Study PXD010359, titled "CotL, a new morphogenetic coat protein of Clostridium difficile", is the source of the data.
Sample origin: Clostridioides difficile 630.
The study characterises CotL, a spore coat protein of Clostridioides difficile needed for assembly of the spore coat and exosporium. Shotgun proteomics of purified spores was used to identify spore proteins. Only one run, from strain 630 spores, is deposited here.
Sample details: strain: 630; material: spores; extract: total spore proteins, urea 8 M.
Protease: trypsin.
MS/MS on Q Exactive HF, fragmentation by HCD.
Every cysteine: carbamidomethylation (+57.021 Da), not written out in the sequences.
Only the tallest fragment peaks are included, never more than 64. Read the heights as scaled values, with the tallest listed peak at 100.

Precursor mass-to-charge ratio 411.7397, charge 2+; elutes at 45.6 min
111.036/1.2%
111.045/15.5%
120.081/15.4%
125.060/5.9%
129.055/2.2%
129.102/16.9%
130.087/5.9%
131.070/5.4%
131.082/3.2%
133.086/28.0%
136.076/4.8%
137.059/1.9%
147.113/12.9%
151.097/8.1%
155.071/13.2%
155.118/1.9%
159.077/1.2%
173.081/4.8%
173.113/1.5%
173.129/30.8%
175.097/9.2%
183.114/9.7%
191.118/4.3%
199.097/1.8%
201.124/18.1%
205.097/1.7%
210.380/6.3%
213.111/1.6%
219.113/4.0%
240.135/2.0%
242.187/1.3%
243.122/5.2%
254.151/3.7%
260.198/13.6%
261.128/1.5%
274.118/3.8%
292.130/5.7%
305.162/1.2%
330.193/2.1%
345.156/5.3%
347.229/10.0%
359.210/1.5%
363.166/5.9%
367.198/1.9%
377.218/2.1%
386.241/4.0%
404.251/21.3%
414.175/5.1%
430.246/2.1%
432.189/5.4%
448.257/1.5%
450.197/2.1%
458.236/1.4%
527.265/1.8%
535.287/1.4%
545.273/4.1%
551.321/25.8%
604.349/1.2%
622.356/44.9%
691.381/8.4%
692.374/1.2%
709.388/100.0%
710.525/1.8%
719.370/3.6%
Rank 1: ISAFGSLK
Estimated probability: 0.99
Runners-up: none
PTMs: none
Chemical formula: C38H63N9O11
Calculated monoisotopic mass: 821.4647 Da
Precursor error: +0.2 ppm
Explained intensity: 70%
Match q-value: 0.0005
Species: Clostridioides difficile
Measured neutral mass: 821.465 Da
Assigned peaks: y7 709.388, y6 622.356, a2 173.129, y5 551.321, y4 404.251, b2 201.124, y1-18 129.102, Imm-F 120.081, y2 260.198, y1 147.113, y3 347.229, b2-18 183.114, y7-18 691.381, int(SAFG) 363.166, y1-17 130.087, int(FGS) 292.130, int(AF-28) 191.118, b6-18 545.273, y4-18 386.241, int(AF) 219.113, int(FGS-18) 274.118, b3-18 254.151, int(SA-28) 131.082, int(FG) 205.097, b5-18 458.236, y2-18 242.187, y6-18 604.349, int(SA) 159.077